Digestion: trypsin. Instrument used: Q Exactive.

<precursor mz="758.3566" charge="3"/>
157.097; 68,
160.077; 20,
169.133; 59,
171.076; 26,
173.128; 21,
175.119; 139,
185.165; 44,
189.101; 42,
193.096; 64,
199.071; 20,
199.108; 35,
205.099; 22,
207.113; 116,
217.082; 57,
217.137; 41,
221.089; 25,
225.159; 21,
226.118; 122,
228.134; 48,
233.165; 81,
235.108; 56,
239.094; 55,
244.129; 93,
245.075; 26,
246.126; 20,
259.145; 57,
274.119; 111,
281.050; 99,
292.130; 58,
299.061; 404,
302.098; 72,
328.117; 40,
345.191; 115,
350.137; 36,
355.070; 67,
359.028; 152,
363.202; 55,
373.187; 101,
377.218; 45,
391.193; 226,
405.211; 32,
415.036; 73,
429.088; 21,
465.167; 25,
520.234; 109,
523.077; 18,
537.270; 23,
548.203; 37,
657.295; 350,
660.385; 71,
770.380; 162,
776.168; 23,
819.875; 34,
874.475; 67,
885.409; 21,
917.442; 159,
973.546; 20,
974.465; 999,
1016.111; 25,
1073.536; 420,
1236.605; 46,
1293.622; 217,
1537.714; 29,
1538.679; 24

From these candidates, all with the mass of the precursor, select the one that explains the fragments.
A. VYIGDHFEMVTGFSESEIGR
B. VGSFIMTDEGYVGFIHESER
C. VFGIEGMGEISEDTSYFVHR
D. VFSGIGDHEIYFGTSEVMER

Best fit: B

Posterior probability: 99%
Peak labels:
b2 157.097
y1 175.119
internal TD-H2O 199.071
internal GF 205.099
internal SF-CO 207.113
internal TD 217.082
b3-H2O 226.118
internal SF 235.108
b3 244.129
internal DE 245.075
internal GSF-H2O 274.119
internal GSF 292.130
internal DEG 302.098
internal EGY 350.137
a4 363.202
b4-H2O 373.187
b4 391.193
internal GSFI 405.211
y4 520.234
y9++ 537.270
y5 657.295
y6 770.380
y14++ 819.875
y15++ 885.409
y7 917.442
y8 974.465
y9 1073.536
y10 1236.605
y11 1293.622
y13 1537.714